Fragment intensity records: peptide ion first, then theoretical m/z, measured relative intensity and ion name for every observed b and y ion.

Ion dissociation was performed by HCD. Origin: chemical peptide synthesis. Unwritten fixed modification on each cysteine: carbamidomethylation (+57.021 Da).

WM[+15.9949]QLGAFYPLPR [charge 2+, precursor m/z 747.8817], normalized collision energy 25
[920.499, 100] [y8]; [1161.641, 72] [y10]; [334.122, 59] [b2]; [482.309, 55] [y4]; [1033.583, 37] [y9]; [645.372, 32] [y5]; [792.440, 32] [y6]; [462.181, 31] [b3]
[575.265, 25] [b4]; [272.172, 23] [y2]; [863.477, 18] [y7]; [654.842, 12] [y11^2]; [1013.455, 9] [b8]; [703.323, 8] [b6]; [850.392, 7] [b7]; [1308.677, 5] [y11]
[385.256, 4] [y3]; [632.286, 4] [b5]; [581.324, 3] [y10^2]; [1223.592, 3] [b10]; [175.119, 2] [y1]

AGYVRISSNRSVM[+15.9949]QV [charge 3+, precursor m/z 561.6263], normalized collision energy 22
[719.367, 100] [b13^2]; [783.396, 68] [b14^2]; [645.849, 30] [b12^2]; [246.145, 14] [y2]; [118.086, 11] [y1]; [777.906, 10] [y13^2]; [806.417, 9] [y14^2]; [696.375, 8] [y12^2]
[393.180, 7] [y3]; [552.799, 6] [b10^2]; [646.841, 6] [y11^2]; [129.066, 5] [b2]; [292.129, 3] [b3]; [374.211, 3] [b7^2]; [596.315, 3] [b11^2]; [547.299, 1] [b5]

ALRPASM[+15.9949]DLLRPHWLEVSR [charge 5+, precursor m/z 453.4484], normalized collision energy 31
[490.262, 100] [y4]; [603.346, 71] [y5]; [361.219, 43] [y3]; [646.865, 39] [y10^2]; [703.407, 35] [y11^2]; [760.920, 23] [y12^2]; [175.119, 22] [y1]; [341.230, 20] [b3]
[262.151, 15] [y2]; [789.425, 14] [y6]; [509.319, 12] [b5]; [596.352, 10] [b6]; [185.128, 9] [b2]; [469.274, 9] [y11^3]; [590.323, 9] [y9^2]; [737.901, 7] [b13^2]
[171.118, 6] [b3^2]; [492.270, 6] [b13^3]; [641.668, 6] [y16^3]; [438.282, 5] [b4]; [1023.537, 5] [y8]; [395.216, 4] [y6^2]; [507.616, 4] [y12^3]; [512.272, 4] [y8^2]
[620.845, 4] [b11^2]; [554.296, 3] [b14^3]; [556.628, 3] [y13^3]; [669.372, 3] [b12^2]; [877.954, 3] [y14^2]; [181.113, 2] [y3^2]; [609.317, 2] [y15^3]